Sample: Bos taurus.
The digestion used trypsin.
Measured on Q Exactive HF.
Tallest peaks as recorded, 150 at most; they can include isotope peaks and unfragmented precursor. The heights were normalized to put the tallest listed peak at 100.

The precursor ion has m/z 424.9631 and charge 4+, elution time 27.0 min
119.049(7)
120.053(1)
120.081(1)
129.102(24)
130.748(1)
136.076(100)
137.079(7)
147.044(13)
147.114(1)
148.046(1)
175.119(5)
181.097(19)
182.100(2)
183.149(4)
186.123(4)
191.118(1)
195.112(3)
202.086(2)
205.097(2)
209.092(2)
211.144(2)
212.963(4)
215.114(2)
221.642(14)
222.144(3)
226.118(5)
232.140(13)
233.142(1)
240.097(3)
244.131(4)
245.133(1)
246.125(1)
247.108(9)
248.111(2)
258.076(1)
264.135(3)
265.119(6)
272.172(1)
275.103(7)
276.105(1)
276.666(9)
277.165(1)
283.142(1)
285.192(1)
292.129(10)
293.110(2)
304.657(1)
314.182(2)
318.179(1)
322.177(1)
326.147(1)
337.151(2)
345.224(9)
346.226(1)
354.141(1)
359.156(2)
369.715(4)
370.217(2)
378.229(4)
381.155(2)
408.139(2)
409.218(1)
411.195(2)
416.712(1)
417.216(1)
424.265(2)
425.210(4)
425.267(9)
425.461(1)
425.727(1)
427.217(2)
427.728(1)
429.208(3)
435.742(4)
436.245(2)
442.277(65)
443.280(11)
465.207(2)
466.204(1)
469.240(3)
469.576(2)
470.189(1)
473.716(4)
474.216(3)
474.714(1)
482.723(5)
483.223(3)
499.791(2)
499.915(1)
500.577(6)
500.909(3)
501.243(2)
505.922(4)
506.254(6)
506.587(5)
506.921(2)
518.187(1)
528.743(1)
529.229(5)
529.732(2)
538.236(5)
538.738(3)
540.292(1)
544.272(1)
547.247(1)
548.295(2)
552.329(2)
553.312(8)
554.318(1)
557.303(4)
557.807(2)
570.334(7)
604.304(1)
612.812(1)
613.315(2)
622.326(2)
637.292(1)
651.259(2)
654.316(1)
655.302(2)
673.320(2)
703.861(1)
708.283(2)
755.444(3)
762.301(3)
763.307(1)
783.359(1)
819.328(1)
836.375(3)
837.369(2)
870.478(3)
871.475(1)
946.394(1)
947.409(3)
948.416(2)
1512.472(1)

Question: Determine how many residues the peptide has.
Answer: The peptide is 14 residues long.

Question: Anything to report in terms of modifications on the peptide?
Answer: None.

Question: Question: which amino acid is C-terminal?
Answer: It is arginine (R).

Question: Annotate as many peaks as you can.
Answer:
136.08,imm Y
137.08,imm Y 13C
175.12,y1
183.15,int. PL-28
186.12,int. GK
211.14,int. PL
215.11,y2-17
221.64,y4^2
222.14,y4^2 13C
226.12,int. QP
232.14,y2
233.14,y2 13C
244.13,int. DK
245.13,int. DK 13C
264.14,a2
275.10,b2-17
276.11,b2-17 13C
292.13,b2
314.18,int. GKQ
345.22,y3
346.23,y3 13C
359.16,int. DKD
369.72,y7-17^2
370.22,y7-17^2 13C
378.23,y7^2
408.14,int. YED
424.27,y4-18
429.21,int. DGKQ
435.74,y8^2
436.25,y8^2 13C
442.28,y4
443.28,y4 13C
469.24,y12^3
469.58,y12^3 13C
499.79,y9^2
548.30,y10-18^2
553.31,y5-17
554.32,y5-17 13C
557.30,y10^2
557.81,y10^2 13C
570.33,y5
613.32,y11-17^2
755.44,y7
870.48,y8
871.48,y8 13C

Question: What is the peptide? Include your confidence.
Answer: YQYEDKDGKQPLGR, 0.99